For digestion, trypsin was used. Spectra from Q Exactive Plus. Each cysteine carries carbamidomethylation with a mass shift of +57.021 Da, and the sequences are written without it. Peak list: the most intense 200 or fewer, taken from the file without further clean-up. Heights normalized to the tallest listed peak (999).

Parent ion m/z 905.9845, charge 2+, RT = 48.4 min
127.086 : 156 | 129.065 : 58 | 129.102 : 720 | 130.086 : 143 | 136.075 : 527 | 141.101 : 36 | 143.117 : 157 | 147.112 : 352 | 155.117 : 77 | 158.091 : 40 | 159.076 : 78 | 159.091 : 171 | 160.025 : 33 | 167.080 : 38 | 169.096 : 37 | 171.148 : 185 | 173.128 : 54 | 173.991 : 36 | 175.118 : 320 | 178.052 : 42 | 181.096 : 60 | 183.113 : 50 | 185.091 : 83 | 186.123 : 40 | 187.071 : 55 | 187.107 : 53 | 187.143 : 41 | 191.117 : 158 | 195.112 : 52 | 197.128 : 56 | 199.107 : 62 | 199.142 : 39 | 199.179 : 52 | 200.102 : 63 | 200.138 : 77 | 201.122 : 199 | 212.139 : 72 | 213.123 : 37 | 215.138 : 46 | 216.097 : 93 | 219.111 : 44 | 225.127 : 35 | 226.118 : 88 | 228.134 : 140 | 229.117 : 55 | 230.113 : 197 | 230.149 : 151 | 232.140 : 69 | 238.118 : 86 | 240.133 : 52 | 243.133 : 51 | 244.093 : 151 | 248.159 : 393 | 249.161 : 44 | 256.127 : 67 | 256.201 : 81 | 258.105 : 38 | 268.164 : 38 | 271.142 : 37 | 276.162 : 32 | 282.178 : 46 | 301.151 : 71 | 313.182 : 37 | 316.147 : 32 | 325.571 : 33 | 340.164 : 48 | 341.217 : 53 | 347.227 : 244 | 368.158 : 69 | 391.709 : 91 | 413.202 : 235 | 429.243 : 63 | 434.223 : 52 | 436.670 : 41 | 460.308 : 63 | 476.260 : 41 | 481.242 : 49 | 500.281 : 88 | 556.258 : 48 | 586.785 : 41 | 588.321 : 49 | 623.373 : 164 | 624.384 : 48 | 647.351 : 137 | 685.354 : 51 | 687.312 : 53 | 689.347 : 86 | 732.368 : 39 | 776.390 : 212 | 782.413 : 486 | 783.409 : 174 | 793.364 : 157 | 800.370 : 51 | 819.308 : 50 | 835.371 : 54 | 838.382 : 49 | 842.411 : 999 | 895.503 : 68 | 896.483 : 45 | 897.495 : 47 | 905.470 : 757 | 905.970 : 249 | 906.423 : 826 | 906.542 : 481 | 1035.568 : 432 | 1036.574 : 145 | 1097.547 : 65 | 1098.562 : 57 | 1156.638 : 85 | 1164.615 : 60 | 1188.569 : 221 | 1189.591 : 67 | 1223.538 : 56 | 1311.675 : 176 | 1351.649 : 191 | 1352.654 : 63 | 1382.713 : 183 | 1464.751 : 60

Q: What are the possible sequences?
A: KTQAAFEPSLDYIVTK
Estimated confidence: 0.99

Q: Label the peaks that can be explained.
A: 129.102 = y1-H2O; 130.086 = y1-NH3; 136.075 = immonium Y; 147.112 = y1; 212.139 = b2-H2O; 213.123 = b2-NH3; 230.149 = b2; 248.159 = y2; 249.161 = y2 13C; 301.151 = internal-TQA; 316.147 = internal-SLD; 347.227 = y3; 413.202 = internal-PSLD; 429.243 = b4; 460.308 = y4; 500.281 = b5; 623.373 = y5; 647.351 = b6; 689.347 = internal-PSLDYI; 776.390 = b7; 1035.568 = y9; 1036.574 = y9 13C; 1164.615 = y10; 1311.675 = y11; 1351.649 = b12; 1352.654 = b12 13C; 1382.713 = y12

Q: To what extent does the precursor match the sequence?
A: The calculated value is m/z 905.9829, and the resulting error is +1.8 ppm.

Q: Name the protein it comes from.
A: Carbamoyl phosphate synthase arginine-specific large chain (PHATRDRAFT_24195, B7GEG8), residues 711 to 726.

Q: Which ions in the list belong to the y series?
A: y1, y2, y3, y4, y5, y9, y10, y11 and y12.